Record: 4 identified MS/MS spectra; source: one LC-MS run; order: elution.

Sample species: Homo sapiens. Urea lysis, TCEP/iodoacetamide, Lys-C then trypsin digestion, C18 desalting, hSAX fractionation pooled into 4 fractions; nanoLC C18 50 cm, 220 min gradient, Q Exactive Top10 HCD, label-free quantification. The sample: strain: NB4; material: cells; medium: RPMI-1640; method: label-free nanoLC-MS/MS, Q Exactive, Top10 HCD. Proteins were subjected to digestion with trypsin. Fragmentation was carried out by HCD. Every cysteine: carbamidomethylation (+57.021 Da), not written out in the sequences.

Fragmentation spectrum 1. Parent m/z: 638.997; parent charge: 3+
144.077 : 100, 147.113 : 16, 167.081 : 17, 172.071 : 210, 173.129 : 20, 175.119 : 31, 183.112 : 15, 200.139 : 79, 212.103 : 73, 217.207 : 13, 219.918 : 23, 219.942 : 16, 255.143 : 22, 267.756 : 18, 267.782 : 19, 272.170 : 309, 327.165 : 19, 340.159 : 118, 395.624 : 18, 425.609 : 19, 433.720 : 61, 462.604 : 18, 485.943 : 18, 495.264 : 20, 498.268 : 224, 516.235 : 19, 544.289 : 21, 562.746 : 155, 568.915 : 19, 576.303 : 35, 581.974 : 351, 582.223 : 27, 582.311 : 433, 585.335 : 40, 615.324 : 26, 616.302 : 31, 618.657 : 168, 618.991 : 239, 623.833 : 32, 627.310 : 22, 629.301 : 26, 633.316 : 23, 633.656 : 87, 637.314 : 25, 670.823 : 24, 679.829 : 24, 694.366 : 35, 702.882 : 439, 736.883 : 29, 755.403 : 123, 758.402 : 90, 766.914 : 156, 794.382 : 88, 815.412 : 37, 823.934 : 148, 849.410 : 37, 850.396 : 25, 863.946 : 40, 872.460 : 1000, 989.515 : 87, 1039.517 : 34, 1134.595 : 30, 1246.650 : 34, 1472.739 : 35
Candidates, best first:
* (+43.01)-QPNQPLRPADKEPEPR (prob. 99%)
Mods: carbamylation on the N-terminus | Chemical formula: C81H131N27O27 | Explained intensity: 68% | Backbone bonds with an ion: 9 of 15 | Protein: RNA-binding protein 6 (RBM6, P78332) | Location: 590-605
Interpreted peaks: 144.08 is a1; 172.07 is b1; 175.12 is y1; 212.10 is internal PN; 255.14 is y2-NH3; 272.17 is y2; 340.16 is internal PNQ; 498.27 is y4; 581.97 is y15^3; 582.31 is y15^3 13C; 627.31 is y5; 633.32 is parent-NH3^3; 694.37 is y12-NH3^2; 702.88 is y12^2; 755.40 is y6; 758.40 is y13-NH3^2; 766.91 is y13^2; 823.93 is y14^2; 863.95 is y15-NH3^2; 872.46 is y15^2

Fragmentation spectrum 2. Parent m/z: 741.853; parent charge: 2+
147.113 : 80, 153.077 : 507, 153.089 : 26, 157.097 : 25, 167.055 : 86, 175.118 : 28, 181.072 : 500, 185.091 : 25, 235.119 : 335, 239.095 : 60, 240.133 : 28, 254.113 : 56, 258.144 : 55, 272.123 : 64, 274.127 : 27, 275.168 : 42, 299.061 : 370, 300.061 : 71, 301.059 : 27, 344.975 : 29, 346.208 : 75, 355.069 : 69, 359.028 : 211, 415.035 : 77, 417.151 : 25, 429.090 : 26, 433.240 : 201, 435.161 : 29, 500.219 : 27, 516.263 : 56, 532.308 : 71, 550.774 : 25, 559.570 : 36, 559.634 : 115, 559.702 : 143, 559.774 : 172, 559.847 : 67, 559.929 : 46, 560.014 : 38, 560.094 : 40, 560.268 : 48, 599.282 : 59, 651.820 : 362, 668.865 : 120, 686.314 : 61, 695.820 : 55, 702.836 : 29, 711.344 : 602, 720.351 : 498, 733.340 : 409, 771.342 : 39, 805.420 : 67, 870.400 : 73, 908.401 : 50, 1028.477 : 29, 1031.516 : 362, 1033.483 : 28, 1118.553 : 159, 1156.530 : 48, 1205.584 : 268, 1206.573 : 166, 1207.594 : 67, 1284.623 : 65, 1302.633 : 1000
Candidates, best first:
* (+43.01)-HPSSPECLVSAQK (prob. 99%)
Mods: carbamylation on the N-terminus | Chemical formula: C61H99N19O22S | Explained intensity: 55% | Backbone bonds with an ion: 10 of 12 | Protein: Nuclear mitotic apparatus protein 1 (NUMA1, Q14980) | Location: 74-86
Interpreted peaks: 147.11 is y1; 153.08 is a1; 157.10 is internal PS-CO; 181.07 is b1; 185.09 is internal PS; 254.11 is internal PSS-H2O; 258.14 is y2-NH3; 272.12 is internal PSS; 275.17 is y2; 346.21 is y3; 433.24 is y4; 500.22 is internal PECL; 516.26 is y9^2; 532.31 is y5; 550.77 is y10-H2O^2; 559.77 is y10^2; 599.28 is internal PECLV; 651.82 is y12^2; 686.31 is internal PECLVS; 733.34 is parent-NH3^2; 805.42 is y7; 1031.52 is y9; 1118.55 is y10; 1205.58 is y11; 1284.62 is y12-H2O; 1302.63 is y12

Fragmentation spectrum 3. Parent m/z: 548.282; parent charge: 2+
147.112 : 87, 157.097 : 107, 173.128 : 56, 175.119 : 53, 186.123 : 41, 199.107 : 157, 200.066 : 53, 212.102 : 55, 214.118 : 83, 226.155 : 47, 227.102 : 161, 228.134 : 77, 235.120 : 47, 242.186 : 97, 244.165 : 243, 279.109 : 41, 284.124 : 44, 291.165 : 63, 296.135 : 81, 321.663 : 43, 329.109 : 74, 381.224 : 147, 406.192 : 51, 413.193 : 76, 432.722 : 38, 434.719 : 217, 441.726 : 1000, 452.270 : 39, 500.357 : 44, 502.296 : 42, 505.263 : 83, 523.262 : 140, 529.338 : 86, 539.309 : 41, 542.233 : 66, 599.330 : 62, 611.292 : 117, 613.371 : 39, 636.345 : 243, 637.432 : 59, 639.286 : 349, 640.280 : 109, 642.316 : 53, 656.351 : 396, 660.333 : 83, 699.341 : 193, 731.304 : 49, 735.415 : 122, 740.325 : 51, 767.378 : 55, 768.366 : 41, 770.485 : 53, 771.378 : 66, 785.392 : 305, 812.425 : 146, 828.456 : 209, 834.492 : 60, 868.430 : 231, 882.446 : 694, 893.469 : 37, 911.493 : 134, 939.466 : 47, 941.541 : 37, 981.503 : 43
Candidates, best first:
* (+43.01)-GLPEGFAHPK (prob. 99%)
Mods: carbamylation on the N-terminus | Chemical formula: C50H74N14O14 | Explained intensity: 52% | Backbone bonds with an ion: 7 of 9 | Protein: Sulfide:quinone oxidoreductase, mitochondrial (SQOR, Q9Y6N5) | Location: 156-165
Interpreted peaks: 147.11 is y1; 186.12 is a2; 199.11 is internal PE-CO; 214.12 is b2; 226.16 is y2-H2O; 227.10 is internal PE; 235.12 is internal HP; 244.17 is y2; 284.12 is internal PEG; 381.22 is y3; 413.19 is internal GFAH; 432.72 is y8-H2O^2; 441.73 is y8^2; 599.33 is y5; 639.29 is internal PEGFAH; 656.35 is y6; 767.38 is y7-H2O; 768.37 is y7-NH3; 785.39 is y7; 882.45 is y8

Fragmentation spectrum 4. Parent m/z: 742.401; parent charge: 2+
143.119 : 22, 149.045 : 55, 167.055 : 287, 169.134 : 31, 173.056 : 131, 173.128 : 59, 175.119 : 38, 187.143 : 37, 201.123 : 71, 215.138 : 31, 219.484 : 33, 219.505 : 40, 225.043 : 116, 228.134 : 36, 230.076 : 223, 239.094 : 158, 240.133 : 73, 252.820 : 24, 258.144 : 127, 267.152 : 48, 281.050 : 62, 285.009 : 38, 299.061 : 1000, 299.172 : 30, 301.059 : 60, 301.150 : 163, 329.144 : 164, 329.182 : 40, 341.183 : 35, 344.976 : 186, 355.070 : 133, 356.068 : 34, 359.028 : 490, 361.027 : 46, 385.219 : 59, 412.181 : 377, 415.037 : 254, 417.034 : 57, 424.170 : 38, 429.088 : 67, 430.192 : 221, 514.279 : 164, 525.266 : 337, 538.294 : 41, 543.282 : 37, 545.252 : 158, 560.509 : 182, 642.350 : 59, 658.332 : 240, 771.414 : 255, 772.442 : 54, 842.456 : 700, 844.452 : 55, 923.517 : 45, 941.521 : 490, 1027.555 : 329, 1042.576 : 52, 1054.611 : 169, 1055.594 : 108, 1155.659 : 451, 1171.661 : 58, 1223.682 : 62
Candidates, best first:
* (+43.01)-EGVTLVAILCTHK (prob. 99%)
Mods: carbamylation on the N-terminus | Chemical formula: C64H110N18O20S | Explained intensity: 51% | Backbone bonds with an ion: 10 of 12 | Protein: Probable thioesterase PNKD (PNKD, Q8N490) | Location: 161-173
Interpreted peaks: 173.06 is b1; 173.13 is internal VT-CO; 187.14 is internal TL-CO; 201.12 is internal VT; 215.14 is internal TL; 230.08 is b2; 240.13 is internal GVT-H2O; 258.14 is internal GVT; 301.15 is a3; 329.14 is b3; 385.22 is y3; 412.18 is b4-H2O; 430.19 is b4; 525.27 is b5-H2O; 543.28 is b5; 545.25 is y4; 642.35 is b6; 658.33 is y5; 771.41 is y6; 842.46 is y7; 923.52 is y8-H2O; 941.52 is y8; 1054.61 is y9; 1155.66 is y10